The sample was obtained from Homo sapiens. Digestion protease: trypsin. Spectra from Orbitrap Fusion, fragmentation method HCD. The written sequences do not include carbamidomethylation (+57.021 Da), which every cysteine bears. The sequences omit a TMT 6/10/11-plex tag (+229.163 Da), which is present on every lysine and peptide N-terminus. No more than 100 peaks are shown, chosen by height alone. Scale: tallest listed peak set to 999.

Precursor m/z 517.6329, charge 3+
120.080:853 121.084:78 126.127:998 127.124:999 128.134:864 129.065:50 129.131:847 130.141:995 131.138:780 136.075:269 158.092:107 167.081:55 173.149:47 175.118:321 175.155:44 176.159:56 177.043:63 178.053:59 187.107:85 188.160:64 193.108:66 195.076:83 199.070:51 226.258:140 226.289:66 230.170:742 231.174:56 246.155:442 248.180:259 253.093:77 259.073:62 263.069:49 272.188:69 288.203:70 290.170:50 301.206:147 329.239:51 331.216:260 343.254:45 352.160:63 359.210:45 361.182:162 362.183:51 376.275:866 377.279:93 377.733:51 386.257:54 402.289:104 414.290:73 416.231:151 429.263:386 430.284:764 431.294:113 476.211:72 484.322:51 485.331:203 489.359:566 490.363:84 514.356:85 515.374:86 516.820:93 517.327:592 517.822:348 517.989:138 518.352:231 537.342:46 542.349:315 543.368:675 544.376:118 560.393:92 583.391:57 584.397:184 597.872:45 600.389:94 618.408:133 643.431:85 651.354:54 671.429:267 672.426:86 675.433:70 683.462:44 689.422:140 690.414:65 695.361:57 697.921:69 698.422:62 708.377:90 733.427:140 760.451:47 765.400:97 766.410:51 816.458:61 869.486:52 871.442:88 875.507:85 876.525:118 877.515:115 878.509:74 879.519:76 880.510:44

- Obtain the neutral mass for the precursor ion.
  1549.877 Da, obtained as 3 × (m/z − 1.00728).

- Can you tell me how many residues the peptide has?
  9 residues.

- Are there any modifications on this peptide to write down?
  Yes, the peptide is modified: oxidation on M5.

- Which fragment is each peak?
  376.275 y1; 489.359 y2; 618.408 y3; 733.427 y4; 331.216 b1; 430.284 b2; 543.368 b3; 671.429 b4; 600.389 y3-H2O; 869.486 b6-CH4SO; 402.289 a2; 515.374 a3; 643.431 a4; 230.170 whole tag; 126.127 tag reporter; 127.124 tag reporter; 128.134 tag reporter; 129.131 tag reporter; 130.141 tag reporter; 131.138 tag reporter; 231.174 whole tag isotope; 377.279 y1 isotope; 490.363 y2 isotope; 544.376 b3 isotope; 672.426 b4 isotope

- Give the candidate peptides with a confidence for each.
  * TVLQM[Oxidation]DELK	high, 99%

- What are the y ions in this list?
  y1, y2, y3 and y4.